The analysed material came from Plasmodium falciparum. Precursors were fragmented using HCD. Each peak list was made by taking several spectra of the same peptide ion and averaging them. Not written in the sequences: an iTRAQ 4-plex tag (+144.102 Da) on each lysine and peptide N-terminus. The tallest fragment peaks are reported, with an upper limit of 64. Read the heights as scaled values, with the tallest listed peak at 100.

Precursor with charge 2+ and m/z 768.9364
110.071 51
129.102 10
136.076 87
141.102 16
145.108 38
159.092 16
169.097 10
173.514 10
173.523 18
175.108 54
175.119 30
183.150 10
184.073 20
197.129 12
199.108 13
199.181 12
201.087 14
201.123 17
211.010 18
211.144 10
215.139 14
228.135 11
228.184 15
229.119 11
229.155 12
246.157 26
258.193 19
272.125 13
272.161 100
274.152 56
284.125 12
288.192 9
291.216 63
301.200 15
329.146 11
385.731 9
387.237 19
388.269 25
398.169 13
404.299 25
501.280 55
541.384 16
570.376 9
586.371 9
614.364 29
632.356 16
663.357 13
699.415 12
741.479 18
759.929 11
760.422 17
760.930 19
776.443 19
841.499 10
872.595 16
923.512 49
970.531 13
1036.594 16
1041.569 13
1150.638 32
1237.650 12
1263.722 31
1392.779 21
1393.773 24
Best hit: EINIFINNLFR (confidence 99%)
PTMs: only the fixed ones
Share of listed intensity explained: 33%
Fragment ions:
110.071 51 ?
129.102 10 ?
136.076 87 ?
141.102 16 ?
145.108 38 whole tag
159.092 16 ?
169.097 10 ?
173.514 10 ?
173.523 18 ?
175.108 54 ?
175.119 30 y1
183.150 10 ?
184.073 20 ?
197.129 12 ?
199.108 13 ?
199.181 12 ?
201.087 14 ?
201.123 17 ?
211.010 18 ?
211.144 10 ?
215.139 14 ?
228.135 11 ?
228.184 15 ?
229.119 11 ?
229.155 12 ?
246.157 26 a1
258.193 19 ?
272.125 13 ?
272.161 100 ?
274.152 56 b1
284.125 12 ?
288.192 9 ?
291.216 63 ?
301.200 15 ?
329.146 11 ?
385.731 9 ?
387.237 19 b2
388.269 25 ?
398.169 13 ?
404.299 25 ?
501.280 55 b3
541.384 16 ?
570.376 9 ?
586.371 9 a4
614.364 29 b4
632.356 16 ?
663.357 13 y5
699.415 12 ?
741.479 18 ?
759.929 11 precursor-H2O++
760.422 17 precursor-NH3++
760.930 19 precursor-NH3++ iso1
776.443 19 y6
841.499 10 ?
872.595 16 ?
923.512 49 y7
970.531 13 ?
1036.594 16 y8
1041.569 13 ?
1150.638 32 y9
1237.650 12 ?
1263.722 31 y10
1392.779 21 ?
1393.773 24 ?